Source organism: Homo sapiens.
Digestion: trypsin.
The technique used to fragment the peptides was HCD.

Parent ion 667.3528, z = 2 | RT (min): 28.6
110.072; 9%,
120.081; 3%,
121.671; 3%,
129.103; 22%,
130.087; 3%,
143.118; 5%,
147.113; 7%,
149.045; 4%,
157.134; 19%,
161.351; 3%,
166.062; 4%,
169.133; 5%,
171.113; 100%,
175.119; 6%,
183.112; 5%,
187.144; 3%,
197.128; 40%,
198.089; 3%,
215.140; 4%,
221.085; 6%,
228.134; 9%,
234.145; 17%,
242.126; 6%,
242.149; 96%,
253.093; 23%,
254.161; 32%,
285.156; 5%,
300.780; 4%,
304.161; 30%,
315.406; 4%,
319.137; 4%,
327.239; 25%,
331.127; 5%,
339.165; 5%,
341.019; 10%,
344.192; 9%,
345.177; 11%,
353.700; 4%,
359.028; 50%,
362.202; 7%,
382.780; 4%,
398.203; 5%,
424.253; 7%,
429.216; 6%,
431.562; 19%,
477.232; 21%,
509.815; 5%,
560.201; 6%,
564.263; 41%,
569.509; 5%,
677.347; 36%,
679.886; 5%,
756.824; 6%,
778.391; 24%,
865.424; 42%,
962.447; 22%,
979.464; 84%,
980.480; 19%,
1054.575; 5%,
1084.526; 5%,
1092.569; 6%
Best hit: LGAINSTLSN(deam)QSK, 98%
Molecular formula: C55H96N16O22; Theoretical neutral mass: 1332.6885 Da; Precursor error: +1.9 ppm; Share of listed intensity explained: 62%; Backbone bonds with an ion: 11 of 12; From protein: ERO1-like protein beta (ERO1B, Q86YB8); Protein positions: 136-148; Protein's organism: Homo sapiens; Order not fixed by the main ion series: L1-G2
Marked peaks:
129.103  y1-H2O
130.087  y1-NH3
143.118  a2
147.113  y1
171.113  b2
187.144  int TL-CO
197.128  int TL-H2O
215.140  int TL
228.134  int IN
234.145  y2
242.149  b3
331.127  int SN(deam)Q
344.192  y3-H2O
345.177  y3-NH3
362.202  y3
477.232  y4
564.263  y5
677.347  y6
778.391  y7
865.424  y8
962.447  y9-NH3
979.464  y9
1092.569  y10